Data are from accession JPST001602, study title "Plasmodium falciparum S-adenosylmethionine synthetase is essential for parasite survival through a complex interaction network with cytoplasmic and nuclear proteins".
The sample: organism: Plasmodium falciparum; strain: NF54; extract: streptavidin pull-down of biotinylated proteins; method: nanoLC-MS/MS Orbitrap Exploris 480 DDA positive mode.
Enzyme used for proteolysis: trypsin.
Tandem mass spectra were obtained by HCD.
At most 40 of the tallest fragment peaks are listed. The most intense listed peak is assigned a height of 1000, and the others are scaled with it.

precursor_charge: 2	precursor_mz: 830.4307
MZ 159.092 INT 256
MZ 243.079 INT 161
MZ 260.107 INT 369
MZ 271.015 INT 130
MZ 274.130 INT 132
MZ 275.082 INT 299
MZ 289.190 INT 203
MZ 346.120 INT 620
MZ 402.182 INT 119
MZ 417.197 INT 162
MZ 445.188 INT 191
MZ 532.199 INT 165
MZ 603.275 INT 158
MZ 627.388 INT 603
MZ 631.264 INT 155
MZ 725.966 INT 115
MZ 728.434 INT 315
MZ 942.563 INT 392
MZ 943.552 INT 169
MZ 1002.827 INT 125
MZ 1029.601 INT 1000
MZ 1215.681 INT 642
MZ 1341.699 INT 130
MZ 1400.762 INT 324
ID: VC[Carbamidomethyl]GGAWSLTTPAAVAAK
Match confidence: strong, 90%
PTMs: carbamidomethylation on C2
Chemical formula: C73H118N20O22S
Theoretical neutral mass: 1658.8450 Da
Error: +1.1 ppm
Matched intensity: 84%
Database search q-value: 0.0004
Measured neutral mass: 1658.847 Da
Stretches of unproven order: V1-C2, G3-A5, L8-T9, P11-V14, A15-K17
Matched peaks:
MZ 159.092 INT 256 = immonium W
MZ 243.079 INT 161 = none
MZ 260.107 INT 369 = b2
MZ 271.015 INT 130 = none
MZ 274.130 INT 132 = none
MZ 275.082 INT 299 = internal C[Carbamidomethyl]GG
MZ 289.190 INT 203 = y3
MZ 346.120 INT 620 = internal C[Carbamidomethyl]GGA
MZ 402.182 INT 119 = internal GAWS
MZ 417.197 INT 162 = a5
MZ 445.188 INT 191 = b5
MZ 532.199 INT 165 = none
MZ 603.275 INT 158 = a6
MZ 627.388 INT 603 = y7
MZ 631.264 INT 155 = b6
MZ 725.966 INT 115 = none
MZ 728.434 INT 315 = y8
MZ 942.563 INT 392 = y10
MZ 943.552 INT 169 = none
MZ 1002.827 INT 125 = none
MZ 1029.601 INT 1000 = y11
MZ 1215.681 INT 642 = y12
MZ 1341.699 INT 130 = none
MZ 1400.762 INT 324 = y15